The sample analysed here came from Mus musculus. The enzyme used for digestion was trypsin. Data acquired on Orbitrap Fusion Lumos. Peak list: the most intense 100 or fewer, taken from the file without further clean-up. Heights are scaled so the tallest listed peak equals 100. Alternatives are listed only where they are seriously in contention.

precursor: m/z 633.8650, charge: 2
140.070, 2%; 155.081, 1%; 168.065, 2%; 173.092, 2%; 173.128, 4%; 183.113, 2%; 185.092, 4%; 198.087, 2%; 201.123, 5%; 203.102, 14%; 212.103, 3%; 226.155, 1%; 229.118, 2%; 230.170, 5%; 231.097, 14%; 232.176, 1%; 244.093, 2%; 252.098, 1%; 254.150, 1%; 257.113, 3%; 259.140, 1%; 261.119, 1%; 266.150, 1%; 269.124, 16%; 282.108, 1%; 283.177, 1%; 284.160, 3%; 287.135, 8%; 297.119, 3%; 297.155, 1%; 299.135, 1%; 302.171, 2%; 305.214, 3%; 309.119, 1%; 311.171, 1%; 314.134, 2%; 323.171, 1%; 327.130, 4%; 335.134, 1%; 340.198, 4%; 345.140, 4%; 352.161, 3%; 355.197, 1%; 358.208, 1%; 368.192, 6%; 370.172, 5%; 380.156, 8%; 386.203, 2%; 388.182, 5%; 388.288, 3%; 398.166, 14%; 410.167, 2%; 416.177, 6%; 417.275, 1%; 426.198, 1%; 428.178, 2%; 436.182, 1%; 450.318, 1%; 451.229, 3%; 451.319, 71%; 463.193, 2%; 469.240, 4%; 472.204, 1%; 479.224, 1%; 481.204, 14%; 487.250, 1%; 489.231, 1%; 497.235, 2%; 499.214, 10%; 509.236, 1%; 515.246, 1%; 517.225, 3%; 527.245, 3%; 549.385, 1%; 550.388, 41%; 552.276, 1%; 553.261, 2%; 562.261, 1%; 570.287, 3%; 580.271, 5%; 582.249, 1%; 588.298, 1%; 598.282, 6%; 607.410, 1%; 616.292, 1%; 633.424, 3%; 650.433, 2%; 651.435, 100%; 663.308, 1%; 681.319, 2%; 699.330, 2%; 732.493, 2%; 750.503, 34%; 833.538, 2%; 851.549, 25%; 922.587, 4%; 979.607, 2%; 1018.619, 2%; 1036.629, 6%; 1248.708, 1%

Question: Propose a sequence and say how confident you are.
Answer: TEGGATVTVK[TMTpro]
How sure: 99%
Also possible: none close

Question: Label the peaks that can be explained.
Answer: 155.081 internal AT-H2O, 173.092 internal AT, 173.128 internal TV-CO, 183.113 internal TV-H2O, 201.123 internal TV, 203.102 a2, 231.097 b2, 244.093 internal EGG, 284.160 internal TVT-H2O, 287.135 internal GGAT, 302.171 internal TVT, 305.214 tag ion, 327.130 b4-H2O, 345.140 b4, 388.182 a5, 398.166 b5-H2O, 416.177 b5, 417.275 y5-H2O^2, 451.319 y1, 489.231 a6, 499.214 b6-H2O, 517.225 b6, 550.388 y2, 588.298 a7, 598.282 b7-H2O, 616.292 b7, 633.424 y3-H2O, 651.435 y3, 699.330 b8-H2O, 732.493 y4-H2O, 750.503 y4, 833.538 y5-H2O, 851.549 y5, 922.587 y6, 979.607 y7, 1018.619 y8-H2O, 1036.629 y8

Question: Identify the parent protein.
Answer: Myosin-4 (Myh4, Q5SX39), residues 64 to 73.